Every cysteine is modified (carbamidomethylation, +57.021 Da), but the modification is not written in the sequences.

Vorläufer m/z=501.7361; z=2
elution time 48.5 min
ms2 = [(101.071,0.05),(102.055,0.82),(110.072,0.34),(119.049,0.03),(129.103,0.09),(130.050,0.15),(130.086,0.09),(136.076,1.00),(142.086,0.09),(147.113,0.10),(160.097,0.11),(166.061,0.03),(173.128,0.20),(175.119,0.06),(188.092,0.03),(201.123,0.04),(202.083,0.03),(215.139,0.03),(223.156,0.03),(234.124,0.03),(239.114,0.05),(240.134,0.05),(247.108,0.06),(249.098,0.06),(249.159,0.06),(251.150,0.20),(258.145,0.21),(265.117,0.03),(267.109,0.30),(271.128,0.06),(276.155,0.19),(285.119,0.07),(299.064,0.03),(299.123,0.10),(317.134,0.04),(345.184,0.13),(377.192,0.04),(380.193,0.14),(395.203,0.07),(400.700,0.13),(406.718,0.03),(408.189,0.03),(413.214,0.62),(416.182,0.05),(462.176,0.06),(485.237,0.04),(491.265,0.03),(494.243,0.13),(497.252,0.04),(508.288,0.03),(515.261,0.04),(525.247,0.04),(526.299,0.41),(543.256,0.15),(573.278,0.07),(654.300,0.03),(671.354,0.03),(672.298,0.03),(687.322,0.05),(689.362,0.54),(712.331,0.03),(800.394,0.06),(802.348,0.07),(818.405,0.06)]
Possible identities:
1. SIDNPWDR - tentative
What each peak is: a2 173.128, y1 175.119, b2 201.123, y4 573.278, y5 687.322, y6 802.348

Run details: Protease used: trypsin. For these measurements the instrument was Q Exactive HF and fragmentation was done by HCD.